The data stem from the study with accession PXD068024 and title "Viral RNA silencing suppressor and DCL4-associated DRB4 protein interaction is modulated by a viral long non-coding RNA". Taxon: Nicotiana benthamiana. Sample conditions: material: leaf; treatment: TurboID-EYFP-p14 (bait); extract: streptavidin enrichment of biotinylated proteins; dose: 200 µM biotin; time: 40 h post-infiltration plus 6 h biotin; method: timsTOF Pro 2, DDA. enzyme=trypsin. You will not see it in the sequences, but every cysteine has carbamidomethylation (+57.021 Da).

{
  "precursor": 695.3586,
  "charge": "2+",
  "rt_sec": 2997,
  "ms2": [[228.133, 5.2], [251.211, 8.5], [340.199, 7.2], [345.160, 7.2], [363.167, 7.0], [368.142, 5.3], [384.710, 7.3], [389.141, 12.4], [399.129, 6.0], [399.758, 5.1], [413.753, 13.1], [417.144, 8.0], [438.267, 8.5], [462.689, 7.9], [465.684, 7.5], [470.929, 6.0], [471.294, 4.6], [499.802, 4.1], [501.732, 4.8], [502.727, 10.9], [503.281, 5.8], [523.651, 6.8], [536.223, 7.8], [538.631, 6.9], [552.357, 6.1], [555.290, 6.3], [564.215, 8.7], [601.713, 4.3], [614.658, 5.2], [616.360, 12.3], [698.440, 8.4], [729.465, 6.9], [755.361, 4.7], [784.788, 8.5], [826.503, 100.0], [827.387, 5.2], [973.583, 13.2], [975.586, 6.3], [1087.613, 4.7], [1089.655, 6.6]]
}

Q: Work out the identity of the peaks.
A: y_4 (503.281) | y_5 +I (616.360) | y_6 +I (729.465) | y_7 +P (826.503) | y_7++ (413.753) | y_8 +F (973.583) | y_9 +N (1087.613) | b_3 +(ac)-MEN (417.144) | b_4 +F (564.215) | b_3-H2O (399.129) | internal IN (228.133) | internal FPII (471.294)

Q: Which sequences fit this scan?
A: (ac)-MENFPIINLEK
Posterior probability: 99%